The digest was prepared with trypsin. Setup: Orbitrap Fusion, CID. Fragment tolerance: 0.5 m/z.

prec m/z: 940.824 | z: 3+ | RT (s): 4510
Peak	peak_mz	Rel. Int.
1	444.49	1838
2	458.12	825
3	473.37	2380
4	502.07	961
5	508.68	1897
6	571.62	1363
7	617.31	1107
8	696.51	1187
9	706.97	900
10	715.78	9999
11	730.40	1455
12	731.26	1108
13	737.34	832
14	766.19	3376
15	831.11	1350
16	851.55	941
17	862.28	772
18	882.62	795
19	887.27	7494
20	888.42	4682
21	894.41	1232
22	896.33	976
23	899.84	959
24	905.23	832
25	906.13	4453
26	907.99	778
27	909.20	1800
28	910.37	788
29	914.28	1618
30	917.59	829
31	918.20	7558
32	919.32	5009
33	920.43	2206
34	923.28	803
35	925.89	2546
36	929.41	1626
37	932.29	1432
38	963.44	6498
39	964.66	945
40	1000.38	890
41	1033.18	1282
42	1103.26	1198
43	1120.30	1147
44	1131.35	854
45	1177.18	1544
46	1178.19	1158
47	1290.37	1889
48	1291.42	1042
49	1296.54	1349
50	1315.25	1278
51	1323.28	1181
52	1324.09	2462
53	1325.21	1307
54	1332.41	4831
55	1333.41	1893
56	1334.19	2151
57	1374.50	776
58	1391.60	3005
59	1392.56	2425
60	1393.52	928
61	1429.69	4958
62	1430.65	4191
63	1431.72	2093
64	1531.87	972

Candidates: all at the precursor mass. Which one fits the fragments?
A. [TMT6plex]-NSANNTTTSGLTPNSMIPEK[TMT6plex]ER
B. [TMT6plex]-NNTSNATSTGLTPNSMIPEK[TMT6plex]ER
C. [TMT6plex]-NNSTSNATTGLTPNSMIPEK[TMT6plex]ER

Choice A, [TMT6plex]-NSANNTTTSGLTPNSMIPEK[TMT6plex]ER. How many b and y ions does each candidate match? 20 for A, 16 for B and 15 for C.

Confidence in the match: secure, 99%
Peaks accounted for: y5 at 887.27, y6 at 1000.38, y7 at 1131.35, y9 at 1332.41, y10 at 1429.69, y11++ at 766.19, y14++ at 894.41, b3 at 502.07, b6 at 831.11, b7 at 932.29, b8 at 1033.18, b9 at 1120.30, b10 at 1177.18, b11 at 1290.37, b12 at 1391.60, b12++ at 696.51, b7-H2O at 914.28, b12-NH3 at 1374.50, y18++ or b9-NH3 at 1103.26, y5 13C at 888.42, b10 13C at 1178.19, b11 13C at 1291.42, y9 13C at 1333.41, b12 13C at 1392.56, y10 13C at 1430.65